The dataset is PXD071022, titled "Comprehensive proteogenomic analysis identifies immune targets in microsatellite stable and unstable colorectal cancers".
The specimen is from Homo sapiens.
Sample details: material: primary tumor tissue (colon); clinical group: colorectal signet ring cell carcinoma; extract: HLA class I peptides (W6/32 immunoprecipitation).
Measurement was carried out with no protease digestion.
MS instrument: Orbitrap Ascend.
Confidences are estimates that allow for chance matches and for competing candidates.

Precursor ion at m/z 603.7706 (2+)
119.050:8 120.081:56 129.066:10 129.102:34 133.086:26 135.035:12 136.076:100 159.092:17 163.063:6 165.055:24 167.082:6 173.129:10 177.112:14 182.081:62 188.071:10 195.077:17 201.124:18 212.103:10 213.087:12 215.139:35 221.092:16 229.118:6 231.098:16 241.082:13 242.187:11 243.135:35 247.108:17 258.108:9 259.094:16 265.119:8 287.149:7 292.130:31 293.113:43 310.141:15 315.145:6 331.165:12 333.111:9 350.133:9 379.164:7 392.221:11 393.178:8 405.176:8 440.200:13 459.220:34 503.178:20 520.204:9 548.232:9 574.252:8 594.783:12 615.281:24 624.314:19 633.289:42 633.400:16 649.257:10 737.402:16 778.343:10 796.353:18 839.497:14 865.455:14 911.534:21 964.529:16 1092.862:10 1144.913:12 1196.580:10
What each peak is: 182.08 is y1 +Y, 310.14 is y2 +Q, 574.25 is y4 +YT, 258.11 is b2 +QE, 405.18 is b3 +F, 520.20 is b4 +D, 633.29 is b5 +I, 796.35 is b6 +Y, 292.13 is y2-H2O, 293.11 is y2-NH3, 393.18 is y3-H2O, 241.08 is b2-NH3, 503.18 is b4-NH3, 615.28 is b5-H2O, 778.34 is b6-H2O, 120.08 is F immonium, 136.08 is Y immonium
Possible sequences:
1) QEFDIYTQY, 99%
PTMs: none; Chemical formula: C56H75N11O19; Precursor error: +2.1 ppm; Cleavages seen: 7 of 8; Protein match: Pleckstrin homology domain-containing family G member 3 (PLEKHG3, A1L390); Organism: Homo sapiens
Probably co-isolated: LEVQIKQWY (2+, m/z 603.83): 243.14 is b2, 624.31 is y4, 737.40 is y5, 839.50 is b7, 865.46 is y6, 964.53 is y7